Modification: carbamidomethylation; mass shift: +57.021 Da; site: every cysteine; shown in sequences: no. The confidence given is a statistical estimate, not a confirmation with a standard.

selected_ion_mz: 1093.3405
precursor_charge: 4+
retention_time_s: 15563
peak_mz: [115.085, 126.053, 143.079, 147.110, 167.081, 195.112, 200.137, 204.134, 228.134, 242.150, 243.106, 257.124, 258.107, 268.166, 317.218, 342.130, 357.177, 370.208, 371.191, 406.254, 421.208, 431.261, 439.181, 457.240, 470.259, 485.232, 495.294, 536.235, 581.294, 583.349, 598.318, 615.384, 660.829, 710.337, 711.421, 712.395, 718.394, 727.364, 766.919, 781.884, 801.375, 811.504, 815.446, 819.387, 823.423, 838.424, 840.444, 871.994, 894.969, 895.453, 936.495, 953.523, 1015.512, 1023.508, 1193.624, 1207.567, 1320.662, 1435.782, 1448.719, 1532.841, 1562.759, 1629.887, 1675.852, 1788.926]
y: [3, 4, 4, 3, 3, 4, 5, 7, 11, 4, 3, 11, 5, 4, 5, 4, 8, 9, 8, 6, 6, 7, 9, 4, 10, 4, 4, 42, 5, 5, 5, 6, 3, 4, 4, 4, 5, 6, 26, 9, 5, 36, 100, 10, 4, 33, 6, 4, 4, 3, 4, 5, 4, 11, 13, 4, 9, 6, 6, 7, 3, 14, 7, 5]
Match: [+43.0058]-VNLSQDLEHQLQNIIQELNLEILPPPEDPSVPVALNIGK
Posterior probability: 99%
Other possibilities: none
PTMs: carbamylation on the N-terminus
Monoisotopic mass: 4369.3169 Da
Precursor error: +3.7 ppm
Protein match: ATP-dependent RNA helicase A (DHX9, Q08211)
Protein positions: 276-314
Species: Homo sapiens
Neutral mass: 4369.333 Da
Order not shown by the fragments: Q5-Q10, Q16-E17, L18-L20, E21-I22, P26-V31, P32-V33, A34-L35
Fragment annotation: 815.45 [y16++] | 536.24 [int PPPED] | 811.50 [y8] | 838.42 [b14++] | 766.92 [y15++] | 1629.89 [y16] | 1193.62 [b20++] | 257.12 [b2] | 1023.51 [b17++] | 228.13 [int NL] | 470.26 [int ELNL] | 1320.66 [b11] | 781.88 [b13++] | 370.21 [b3] | 439.18 [int PPED] | 371.19 [int IQE] | 357.18 [int QDL] | 1532.84 [y15] | 431.26 [y4] | 1675.85 [b14] | 204.13 [y2] | 615.38 [y6] | 1448.72 [b12] | 406.25 [y8++] | 421.21 [int PPPE] | 1435.78 [y14] | 718.39 [y14++] | 258.11 [int QE] | 1788.93 [b15] | 317.22 [y3] | 894.97 [b15++] | 342.13 [int PED] | 871.99 [y17++] | 1207.57 [b10] | 143.08 [b1] | 242.15 [int QL] | 457.24 [b4] | 195.11 [int PP] | 485.23 [int QELN] | 495.29 [int PVALN] | 268.17 [int PVA] | 115.09 [a1] | 1562.76 [b13] | 147.11 [y1] | 660.83 [b11++]

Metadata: The sample was sourced from Homo sapiens. The sample: material: cell line; strain: KURAMOCHI. The proteins had been digested by trypsin. The spectra were recorded with HCD fragmentation.